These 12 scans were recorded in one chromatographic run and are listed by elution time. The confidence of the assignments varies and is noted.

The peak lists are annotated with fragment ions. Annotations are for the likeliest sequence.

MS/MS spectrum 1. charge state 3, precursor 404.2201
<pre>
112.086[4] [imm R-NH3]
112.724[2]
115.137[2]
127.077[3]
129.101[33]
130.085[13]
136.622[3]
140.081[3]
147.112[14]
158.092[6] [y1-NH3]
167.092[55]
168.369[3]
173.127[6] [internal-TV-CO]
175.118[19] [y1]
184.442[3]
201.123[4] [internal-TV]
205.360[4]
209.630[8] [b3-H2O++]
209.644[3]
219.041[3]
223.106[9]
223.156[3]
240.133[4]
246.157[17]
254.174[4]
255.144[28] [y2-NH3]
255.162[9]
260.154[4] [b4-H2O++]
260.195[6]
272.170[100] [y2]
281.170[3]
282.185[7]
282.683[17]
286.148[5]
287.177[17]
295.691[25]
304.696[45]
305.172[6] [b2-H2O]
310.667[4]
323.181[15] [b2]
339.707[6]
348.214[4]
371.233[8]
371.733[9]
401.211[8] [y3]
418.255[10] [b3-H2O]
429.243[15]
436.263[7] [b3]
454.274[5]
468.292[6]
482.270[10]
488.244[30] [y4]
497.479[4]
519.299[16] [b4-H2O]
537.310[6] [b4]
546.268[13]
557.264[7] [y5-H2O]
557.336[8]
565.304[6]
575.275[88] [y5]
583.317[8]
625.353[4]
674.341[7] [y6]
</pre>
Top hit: HK[Carbamidomethyl]LTVSSEPR
Match confidence: 45%
Runners-up: H[Carbamidomethyl]KLTVSSEPR (30%); something unlisted (25%)

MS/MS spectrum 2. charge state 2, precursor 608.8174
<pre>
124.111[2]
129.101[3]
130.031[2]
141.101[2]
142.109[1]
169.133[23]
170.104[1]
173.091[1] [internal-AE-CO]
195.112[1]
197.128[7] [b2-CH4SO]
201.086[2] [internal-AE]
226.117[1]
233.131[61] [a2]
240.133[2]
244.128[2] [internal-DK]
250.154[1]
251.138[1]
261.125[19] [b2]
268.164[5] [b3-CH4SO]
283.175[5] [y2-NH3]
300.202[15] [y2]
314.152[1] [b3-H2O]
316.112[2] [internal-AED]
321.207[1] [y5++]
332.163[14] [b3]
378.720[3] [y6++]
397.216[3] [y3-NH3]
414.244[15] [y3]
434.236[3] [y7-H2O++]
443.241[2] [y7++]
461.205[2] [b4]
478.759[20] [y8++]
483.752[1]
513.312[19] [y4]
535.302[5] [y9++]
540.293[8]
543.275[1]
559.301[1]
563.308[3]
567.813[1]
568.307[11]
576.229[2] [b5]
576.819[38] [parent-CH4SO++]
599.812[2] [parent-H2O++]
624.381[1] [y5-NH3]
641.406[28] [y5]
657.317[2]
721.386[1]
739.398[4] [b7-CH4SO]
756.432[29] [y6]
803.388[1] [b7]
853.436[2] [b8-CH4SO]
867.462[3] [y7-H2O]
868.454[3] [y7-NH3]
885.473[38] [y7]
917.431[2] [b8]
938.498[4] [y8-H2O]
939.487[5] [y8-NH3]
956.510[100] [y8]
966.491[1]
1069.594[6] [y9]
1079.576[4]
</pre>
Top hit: M[Oxidation]IAEDKVNPR[Dimethyl]
Match confidence: 90%

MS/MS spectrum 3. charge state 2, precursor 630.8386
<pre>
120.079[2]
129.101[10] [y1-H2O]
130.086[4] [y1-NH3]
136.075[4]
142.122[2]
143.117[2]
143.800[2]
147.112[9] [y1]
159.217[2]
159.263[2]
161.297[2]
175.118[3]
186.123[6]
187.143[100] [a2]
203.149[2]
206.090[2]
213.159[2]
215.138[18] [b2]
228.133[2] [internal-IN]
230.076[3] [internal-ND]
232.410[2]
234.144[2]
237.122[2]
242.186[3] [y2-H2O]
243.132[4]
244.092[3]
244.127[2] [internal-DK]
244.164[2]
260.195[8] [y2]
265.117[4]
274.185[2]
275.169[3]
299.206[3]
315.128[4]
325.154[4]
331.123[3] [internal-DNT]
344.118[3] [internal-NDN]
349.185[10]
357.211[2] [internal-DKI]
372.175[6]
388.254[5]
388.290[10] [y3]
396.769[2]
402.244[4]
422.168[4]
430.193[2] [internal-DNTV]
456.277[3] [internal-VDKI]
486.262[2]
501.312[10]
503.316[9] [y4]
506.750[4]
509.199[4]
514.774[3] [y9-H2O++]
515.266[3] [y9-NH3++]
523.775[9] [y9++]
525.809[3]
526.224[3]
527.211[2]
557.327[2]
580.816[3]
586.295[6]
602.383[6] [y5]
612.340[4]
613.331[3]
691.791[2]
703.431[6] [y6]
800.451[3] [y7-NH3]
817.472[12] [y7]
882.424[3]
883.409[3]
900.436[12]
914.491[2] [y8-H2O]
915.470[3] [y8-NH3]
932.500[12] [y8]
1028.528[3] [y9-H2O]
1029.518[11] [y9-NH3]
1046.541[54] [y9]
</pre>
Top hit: TINDNTVDKIK
Match confidence: 99%

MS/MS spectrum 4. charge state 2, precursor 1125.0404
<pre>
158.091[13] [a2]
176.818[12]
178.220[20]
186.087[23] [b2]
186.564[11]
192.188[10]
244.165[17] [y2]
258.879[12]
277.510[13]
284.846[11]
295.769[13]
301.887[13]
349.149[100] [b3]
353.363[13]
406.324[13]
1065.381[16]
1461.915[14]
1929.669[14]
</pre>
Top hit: NAYITN[Deamidated]GNFSVVDENKHTPK
Match confidence: 35%
Runners-up: NAYITNGNFSVVDEN[Deamidated]KHTPK (10%); NAYITNGN[Deamidated]FSVVDENKHTPK (5%); something unlisted (50%)

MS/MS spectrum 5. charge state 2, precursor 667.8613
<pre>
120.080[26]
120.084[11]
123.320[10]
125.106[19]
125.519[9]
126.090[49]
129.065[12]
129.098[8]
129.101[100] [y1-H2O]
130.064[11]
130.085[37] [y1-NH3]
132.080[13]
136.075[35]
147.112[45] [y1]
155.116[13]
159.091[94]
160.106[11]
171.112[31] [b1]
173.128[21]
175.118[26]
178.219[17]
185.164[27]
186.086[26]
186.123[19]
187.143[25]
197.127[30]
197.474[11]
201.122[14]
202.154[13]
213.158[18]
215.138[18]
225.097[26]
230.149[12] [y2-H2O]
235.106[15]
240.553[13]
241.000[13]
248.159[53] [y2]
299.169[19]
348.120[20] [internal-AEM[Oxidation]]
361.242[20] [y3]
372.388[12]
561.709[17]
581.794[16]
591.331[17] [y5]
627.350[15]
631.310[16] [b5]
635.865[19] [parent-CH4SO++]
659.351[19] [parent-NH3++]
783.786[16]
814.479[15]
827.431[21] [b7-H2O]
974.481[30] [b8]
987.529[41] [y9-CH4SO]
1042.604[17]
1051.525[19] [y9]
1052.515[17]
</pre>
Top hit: [Acetyl]-KLAEM[Oxidation]ITEITK
Match confidence: 80%
Runners-up: something unlisted (20%)

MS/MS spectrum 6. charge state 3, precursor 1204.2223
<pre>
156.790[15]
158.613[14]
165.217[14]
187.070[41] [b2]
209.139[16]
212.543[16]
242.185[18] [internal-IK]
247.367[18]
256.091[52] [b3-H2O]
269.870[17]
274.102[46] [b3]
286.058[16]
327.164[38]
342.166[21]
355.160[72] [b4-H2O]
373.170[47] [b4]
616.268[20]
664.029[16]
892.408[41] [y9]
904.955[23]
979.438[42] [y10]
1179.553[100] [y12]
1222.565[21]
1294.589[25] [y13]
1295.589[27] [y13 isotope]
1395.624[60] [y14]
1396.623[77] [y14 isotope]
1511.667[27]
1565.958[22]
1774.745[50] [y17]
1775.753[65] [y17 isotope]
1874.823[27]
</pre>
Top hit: GESVIKDENGNITEIHVTYDTDSLSGSGTEASQR with an M+1 precursor
Match confidence: 65%
Runners-up: GESVIKDEN[Deamidated]GNITEIHVTYDTDSLSGSGTEASQR (20%); something unlisted (15%)

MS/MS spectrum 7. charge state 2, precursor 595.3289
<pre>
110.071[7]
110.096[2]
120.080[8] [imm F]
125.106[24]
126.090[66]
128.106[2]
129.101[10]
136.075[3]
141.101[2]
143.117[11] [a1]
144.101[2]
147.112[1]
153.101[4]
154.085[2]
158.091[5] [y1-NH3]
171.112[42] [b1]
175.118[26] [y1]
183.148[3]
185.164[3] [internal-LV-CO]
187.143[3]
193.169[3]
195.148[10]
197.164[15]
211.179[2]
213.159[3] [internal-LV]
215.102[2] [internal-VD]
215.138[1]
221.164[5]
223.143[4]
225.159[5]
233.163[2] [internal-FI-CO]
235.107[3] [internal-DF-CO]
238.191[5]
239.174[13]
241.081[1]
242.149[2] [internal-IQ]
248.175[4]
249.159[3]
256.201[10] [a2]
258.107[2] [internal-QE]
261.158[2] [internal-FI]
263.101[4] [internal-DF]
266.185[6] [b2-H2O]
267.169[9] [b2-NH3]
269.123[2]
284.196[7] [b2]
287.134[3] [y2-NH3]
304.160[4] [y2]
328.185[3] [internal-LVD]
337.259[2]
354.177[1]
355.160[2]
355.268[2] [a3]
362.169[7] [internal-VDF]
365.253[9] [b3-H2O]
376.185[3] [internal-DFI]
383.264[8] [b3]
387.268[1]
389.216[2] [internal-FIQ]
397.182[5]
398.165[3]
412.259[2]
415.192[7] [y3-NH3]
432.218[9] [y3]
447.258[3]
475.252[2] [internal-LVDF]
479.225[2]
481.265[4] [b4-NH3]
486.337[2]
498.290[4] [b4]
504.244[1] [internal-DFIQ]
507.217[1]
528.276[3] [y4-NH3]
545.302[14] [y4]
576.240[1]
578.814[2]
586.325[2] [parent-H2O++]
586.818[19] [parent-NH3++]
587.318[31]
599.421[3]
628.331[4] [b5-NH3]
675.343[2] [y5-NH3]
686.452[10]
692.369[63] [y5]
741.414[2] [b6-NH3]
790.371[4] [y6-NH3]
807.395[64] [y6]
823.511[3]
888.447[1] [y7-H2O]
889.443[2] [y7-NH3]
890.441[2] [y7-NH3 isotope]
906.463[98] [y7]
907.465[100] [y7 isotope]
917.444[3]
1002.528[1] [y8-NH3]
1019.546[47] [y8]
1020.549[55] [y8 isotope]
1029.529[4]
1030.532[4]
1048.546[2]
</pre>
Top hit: [Acetyl]-KLVDFIQER
Match confidence: 90%

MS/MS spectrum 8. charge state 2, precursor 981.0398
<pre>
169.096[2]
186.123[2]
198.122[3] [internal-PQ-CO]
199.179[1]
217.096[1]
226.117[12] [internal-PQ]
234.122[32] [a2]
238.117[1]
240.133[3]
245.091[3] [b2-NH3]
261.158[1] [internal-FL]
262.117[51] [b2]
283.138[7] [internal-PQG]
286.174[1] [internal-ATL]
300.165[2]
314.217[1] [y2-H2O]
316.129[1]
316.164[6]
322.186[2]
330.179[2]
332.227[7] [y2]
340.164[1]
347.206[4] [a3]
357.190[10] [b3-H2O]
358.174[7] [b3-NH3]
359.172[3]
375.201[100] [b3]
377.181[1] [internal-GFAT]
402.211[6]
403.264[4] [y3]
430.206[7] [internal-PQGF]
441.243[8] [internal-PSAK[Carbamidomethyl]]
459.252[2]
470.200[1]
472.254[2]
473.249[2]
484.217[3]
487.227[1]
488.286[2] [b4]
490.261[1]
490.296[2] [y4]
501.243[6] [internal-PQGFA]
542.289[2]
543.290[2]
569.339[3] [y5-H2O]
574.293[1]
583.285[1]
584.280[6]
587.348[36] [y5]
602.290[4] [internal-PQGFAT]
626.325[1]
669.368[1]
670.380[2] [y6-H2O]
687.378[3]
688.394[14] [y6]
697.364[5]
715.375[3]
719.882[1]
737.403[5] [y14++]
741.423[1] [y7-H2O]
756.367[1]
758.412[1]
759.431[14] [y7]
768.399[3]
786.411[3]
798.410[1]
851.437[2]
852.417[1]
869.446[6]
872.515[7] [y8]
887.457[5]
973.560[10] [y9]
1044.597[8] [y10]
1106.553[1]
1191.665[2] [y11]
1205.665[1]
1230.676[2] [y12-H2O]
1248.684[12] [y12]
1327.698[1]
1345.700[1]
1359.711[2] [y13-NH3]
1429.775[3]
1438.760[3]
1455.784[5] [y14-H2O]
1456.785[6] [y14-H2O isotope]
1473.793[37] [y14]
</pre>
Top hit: NFLIPQGFATLATPSAK[Carbamidomethyl]K
Match confidence: 60%
Runners-up: NFLIPQGFATLATPSAKK[Carbamidomethyl] (15%); something unlisted (25%)

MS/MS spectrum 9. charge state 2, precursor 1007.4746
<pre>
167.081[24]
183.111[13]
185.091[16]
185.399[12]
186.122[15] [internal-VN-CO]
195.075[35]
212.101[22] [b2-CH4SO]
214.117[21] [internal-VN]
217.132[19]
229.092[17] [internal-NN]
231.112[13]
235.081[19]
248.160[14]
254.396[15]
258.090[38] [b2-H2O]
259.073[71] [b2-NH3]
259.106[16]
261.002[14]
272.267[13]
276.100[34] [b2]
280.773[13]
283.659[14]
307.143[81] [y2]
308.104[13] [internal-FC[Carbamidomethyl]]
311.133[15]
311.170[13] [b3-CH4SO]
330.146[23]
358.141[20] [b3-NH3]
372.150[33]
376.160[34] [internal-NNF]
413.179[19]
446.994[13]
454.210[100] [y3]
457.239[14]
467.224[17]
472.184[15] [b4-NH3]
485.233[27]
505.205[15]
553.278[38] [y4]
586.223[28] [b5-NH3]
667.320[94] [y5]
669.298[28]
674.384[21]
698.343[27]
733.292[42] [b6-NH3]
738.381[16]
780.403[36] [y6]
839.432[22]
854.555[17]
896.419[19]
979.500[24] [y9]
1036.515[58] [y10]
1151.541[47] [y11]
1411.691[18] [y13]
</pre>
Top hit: QM[Oxidation]VNNFLN[Deamidated]GGAAINVFC[Carbamidomethyl]K
Match confidence: 90%

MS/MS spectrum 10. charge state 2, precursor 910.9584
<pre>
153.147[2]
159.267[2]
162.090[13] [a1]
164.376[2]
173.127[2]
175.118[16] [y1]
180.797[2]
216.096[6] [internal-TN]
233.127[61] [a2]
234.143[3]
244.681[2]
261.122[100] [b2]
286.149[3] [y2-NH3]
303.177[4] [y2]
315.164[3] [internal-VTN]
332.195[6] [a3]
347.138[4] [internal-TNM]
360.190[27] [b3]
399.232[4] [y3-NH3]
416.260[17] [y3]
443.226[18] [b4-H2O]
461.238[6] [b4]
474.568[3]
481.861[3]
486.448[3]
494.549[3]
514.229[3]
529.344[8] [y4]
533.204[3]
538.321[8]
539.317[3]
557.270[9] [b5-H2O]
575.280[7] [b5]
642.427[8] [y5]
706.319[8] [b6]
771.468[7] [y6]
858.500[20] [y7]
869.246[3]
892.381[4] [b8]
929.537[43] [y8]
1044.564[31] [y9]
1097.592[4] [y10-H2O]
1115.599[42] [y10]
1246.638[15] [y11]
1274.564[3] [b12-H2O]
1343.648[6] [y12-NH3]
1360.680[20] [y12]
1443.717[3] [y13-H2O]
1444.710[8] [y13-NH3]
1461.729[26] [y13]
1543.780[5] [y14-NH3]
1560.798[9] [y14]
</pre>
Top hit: [Delta:H(2)C(2)]-YAVTNMADASELILQR
Match confidence: 85%
Runners-up: something unlisted (15%)

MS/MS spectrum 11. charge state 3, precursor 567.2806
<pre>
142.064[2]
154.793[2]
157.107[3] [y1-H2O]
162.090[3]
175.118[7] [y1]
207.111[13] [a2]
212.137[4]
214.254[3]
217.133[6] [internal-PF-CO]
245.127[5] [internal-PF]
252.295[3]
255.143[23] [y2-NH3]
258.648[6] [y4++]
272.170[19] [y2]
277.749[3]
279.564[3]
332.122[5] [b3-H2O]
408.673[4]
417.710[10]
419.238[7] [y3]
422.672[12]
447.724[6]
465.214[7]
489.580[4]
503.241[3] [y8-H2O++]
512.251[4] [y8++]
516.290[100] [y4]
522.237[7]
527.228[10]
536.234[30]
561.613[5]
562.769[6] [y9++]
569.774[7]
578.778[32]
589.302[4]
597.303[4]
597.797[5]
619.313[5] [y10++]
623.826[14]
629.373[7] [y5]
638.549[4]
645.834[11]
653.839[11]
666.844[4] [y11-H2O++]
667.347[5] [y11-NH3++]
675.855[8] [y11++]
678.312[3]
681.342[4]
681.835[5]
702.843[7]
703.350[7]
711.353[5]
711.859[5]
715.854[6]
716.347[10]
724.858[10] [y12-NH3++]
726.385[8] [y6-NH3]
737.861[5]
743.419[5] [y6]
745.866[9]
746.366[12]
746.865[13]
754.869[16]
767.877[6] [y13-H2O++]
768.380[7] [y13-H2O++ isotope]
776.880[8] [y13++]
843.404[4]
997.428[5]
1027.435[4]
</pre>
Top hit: FSDLLTELNIPFPR with a calcium ion in place of two protons (+37.947 Da) (unlocalised)
Match confidence: 90%

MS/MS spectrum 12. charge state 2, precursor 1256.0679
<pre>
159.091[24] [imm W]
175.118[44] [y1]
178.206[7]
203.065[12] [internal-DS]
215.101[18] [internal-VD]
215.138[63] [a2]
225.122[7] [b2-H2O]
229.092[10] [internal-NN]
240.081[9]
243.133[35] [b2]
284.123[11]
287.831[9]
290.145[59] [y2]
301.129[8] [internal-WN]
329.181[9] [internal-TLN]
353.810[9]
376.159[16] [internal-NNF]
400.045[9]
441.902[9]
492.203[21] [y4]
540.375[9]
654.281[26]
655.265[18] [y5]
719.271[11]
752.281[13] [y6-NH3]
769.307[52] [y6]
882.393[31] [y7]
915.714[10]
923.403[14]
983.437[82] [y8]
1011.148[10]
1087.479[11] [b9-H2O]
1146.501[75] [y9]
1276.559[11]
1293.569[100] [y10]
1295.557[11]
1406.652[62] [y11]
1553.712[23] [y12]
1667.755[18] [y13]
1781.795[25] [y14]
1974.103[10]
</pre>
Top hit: EIVDSWNNFLFYTLNYSN[Deamidated]DR
Match confidence: 99%

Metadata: The biological material was derived from Flavobacterium johnsoniae UW101. Sample conditions: strain: UW101; material: soluble fraction; extract: SDS-PAGE gel bands, trypsin digest. Protein digestion was performed with trypsin. Spectra were acquired on Orbitrap Fusion Lumos.